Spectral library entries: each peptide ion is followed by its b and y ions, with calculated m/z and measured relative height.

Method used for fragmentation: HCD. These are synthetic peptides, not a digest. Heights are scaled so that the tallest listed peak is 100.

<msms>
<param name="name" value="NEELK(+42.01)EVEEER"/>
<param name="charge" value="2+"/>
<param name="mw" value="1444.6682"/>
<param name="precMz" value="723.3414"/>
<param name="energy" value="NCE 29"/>
<MZ>175.119 244.093 304.162 373.135 433.204 480.735 486.219 537.277 562.247 601.799 656.325 661.315 666.320 785.368 790.358 884.436 960.463 1073.547 1202.590</MZ>
<rel>11 62 17 61 18 11 15 10 40 1 6 48 1 4 100 2 100 60 56</rel>
<ion>"y1" "b2" "y2" "b3" "y3" "y7^2+" "b4" "y8^2+" "y4" "y9^2+" "b5" "y5" "y10^2+" "b6" "y6" "b7" "y7" "y8" "y9"</ion>
</msms>

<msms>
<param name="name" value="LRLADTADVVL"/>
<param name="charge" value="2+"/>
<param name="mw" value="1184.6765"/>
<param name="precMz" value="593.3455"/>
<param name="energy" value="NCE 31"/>
<MZ>132.102 231.170 270.192 335.698 371.216 428.730 454.314 478.264 569.341 670.388 741.425 856.452 955.521 1054.589</MZ>
<rel>7 27 1 1 3 27 2 7 5 4 5 100 82 10</rel>
<ion>"y1" "y2" "b2" "b6^2+" "b7^2+" "b8^2+" "b4" "b9^2+" "b5" "b6" "b7" "b8" "b9" "b10"</ion>
</msms>

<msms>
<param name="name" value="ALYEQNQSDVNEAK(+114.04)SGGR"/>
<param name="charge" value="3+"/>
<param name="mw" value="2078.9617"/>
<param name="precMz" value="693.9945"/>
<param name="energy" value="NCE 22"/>
<MZ>175.119 185.128 289.162 309.670 345.188 348.192 376.194 409.709 466.731 477.234 516.265 573.779 605.293 617.295 618.332 681.324 689.369 738.345 802.375 818.411 847.394 866.896 932.454 934.427 948.428 1031.523 1049.453 1233.582</MZ>
<rel>2 21 7 3 7 17 21 6 17 11 11 6 10 20 12 11 13 35 39 6 4 59 19 3 100 3 9 5</rel>
<ion>"y1" "b2" "y3" "y5^2+" "y6^2+" "b3" "y4" "y7^2+" "y8^2+" "b4" "y9^2+" "y10^2+" "b5" "y11^2+" "y5" "y12^2+" "y6" "y13^2+" "y14^2+" "y7" "b7" "y15^2+" "y8" "b8" "y16^2+" "y9" "b9" "y11"</ion>
</msms>

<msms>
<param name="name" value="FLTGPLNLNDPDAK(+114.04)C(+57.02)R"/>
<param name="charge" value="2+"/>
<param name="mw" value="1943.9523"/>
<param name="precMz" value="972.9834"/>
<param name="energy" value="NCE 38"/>
<MZ>175.119 261.160 335.150 577.287 648.325 763.352 860.404 975.431 1089.474 1202.558 1316.601 1429.685 1583.760</MZ>
<rel>7 5 7 6 38 4 100 7 19 10 11 3 2</rel>
<ion>"y1" "b2" "y2" "y3" "y4" "y5" "y6" "y7" "y8" "y9" "y10" "y11" "y13"</ion>
</msms>

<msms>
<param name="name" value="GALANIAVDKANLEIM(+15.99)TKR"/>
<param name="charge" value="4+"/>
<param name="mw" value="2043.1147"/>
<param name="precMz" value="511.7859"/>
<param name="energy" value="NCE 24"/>
<MZ>129.066 242.150 313.187 332.694 445.575 478.598 502.277 510.779 539.971 540.314 546.298 551.297 577.986 601.665 610.345 639.359 664.381 667.858 717.393 752.911 809.453 866.475</MZ>
<rel>10 14 4 4 2 6 24 1 13 10 1 1 46 100 2 66 2 6 9 25 4 3</rel>
<ion>"b2" "b3" "b4" "y5^2+" "y11^3+" "y12^3+" "y13^3+" "y8^2+" "y14^3+" "b6" "y9^2+" "y4" "y15^3+" "y16^3+" "y10^2+" "y17^3+" "y5" "y11^2+" "y12^2+" "y13^2+" "y14^2+" "y15^2+"</ion>
</msms>